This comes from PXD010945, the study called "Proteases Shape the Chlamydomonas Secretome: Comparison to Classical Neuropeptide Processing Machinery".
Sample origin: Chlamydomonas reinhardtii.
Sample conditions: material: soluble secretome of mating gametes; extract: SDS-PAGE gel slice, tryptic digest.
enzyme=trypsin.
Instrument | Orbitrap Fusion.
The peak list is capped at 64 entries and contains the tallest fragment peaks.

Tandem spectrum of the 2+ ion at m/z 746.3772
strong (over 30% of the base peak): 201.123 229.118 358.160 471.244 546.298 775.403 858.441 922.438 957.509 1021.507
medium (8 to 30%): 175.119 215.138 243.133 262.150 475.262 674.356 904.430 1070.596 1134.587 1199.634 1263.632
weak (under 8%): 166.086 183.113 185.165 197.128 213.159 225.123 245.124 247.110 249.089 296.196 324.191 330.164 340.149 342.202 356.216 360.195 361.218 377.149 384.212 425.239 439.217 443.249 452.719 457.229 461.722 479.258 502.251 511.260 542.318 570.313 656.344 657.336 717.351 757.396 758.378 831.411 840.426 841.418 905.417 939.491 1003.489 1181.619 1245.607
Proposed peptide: DIELVM[Oxidation]TQANVSR
Match confidence: 99%
Formula: C61H106N18O23S
Calculated monoisotopic mass: 1490.7399 Da
Mass error: -0.0 ppm
Share of listed intensity explained: 95%
Backbone bonds with an ion: 11 of 12
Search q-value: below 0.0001
Protein match: NAC-A/B domain-containing protein (CHLRE_15g635600v5, A0A2K3CWF7)
Taxon: Chlamydomonas reinhardtii
Order not shown by the fragments: D1-I2
Fragment assignments:
- 175.12: y1
- 262.15: y2
- 361.22: y3
- 475.26: y4
- 546.30: y5
- 674.36: y6
- 775.40: y7
- 922.44: y8
- 461.72: y8++
- 1021.51: y9
- 511.26: y9++
- 1134.59: y10
- 1263.63: y11
- 229.12: b2
- 358.16: b3
- 471.24: b4
- 570.31: b5
- 717.35: b6
- 245.12: y2-NH3
- 656.34: y6-H2O
- 657.34: y6-NH3
- 757.40: y7-H2O
- 758.38: y7-NH3
- 858.44: y8-CH4SO
- 904.43: y8-H2O
- 905.42: y8-NH3
- 452.72: y8-H2O++
- 957.51: y9-CH4SO
- 1003.49: y9-H2O
- 479.26: y9-CH4SO++
- 502.25: y9-H2O++
- 1070.60: y10-CH4SO
- 1199.63: y11-CH4SO
- 340.15: b3-H2O
- 201.12: a2
- 330.16: a3
- 443.25: a4
- 542.32: a5
- 185.17: int(LV-CO)
- 213.16: int(LV)
- 215.14: int(IE-CO)
- 225.12: int(IE-H2O)
- 243.13: int(IE)
- 247.11: int(VM[Oxidation])
- 249.09: int(M[Oxidation]T)
- 324.19: int(ELV-H2O)
- 342.20: int(ELV)
- 356.22: int(IEL)
- 360.20: int(LVM[Oxidation])
- 377.15: int(M[Oxidation]TQ)